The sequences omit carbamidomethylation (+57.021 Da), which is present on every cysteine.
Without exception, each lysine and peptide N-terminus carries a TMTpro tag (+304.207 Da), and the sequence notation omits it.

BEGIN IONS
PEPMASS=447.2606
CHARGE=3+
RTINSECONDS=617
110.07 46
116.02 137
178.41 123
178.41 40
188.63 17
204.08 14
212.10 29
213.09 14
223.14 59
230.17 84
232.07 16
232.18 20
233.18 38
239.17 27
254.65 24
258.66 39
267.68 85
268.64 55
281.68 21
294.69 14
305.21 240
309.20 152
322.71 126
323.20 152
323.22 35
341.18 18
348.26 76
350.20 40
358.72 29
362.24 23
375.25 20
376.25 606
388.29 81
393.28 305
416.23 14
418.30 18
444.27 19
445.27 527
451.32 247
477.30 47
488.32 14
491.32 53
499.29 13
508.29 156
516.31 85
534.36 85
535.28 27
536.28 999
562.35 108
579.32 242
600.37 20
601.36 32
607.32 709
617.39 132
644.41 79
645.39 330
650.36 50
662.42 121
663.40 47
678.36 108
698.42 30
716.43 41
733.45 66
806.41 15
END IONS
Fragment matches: 451.32 y1 | 534.36 y2 | 267.68 y2++ | 662.42 y3 | 733.45 y4 | 376.25 b1 | 536.28 b2 | 607.32 b3 | 678.36 b4 | 806.41 b5 | 644.41 y3-H2O | 645.39 y3-NH3 | 322.71 y3-H2O++ | 323.20 y3-NH3++ | 716.43 y4-NH3 | 358.72 y4-NH3++ | 348.26 a1 | 508.29 a2 | 579.32 a3 | 650.36 a4 | 204.08 internal-CA-CO | 212.10 internal-QT(-18.01) | 232.07 internal-CA | 305.21 intact tag
Suggested sequence: ACAAQT(-18.01)K
How sure: 90%
Precursor mass error: +1.8 ppm
Share of listed intensity explained: 64%
Source protein: 26S proteasome regulatory subunit 6A (PSMC3, P17980)
Protein positions: 239-245
Taxon: Homo sapiens
Order not fixed by the main ion series: none

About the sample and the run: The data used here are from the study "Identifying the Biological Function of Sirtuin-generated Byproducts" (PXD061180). Sample: Homo sapiens. Experimental condition: strain: HCT116; material: cell lysate; extract: soluble fraction after 48-58 °C heat gradient; multiplexed treatments: water control, O-acetyl-ADP-ribose, ADP-ribose, nicotinamide, NAD, AMP (1 mM each). Proteolysis: trypsin. Tandem mass spectra were obtained on Orbitrap Fusion Lumos by means of HCD fragmentation.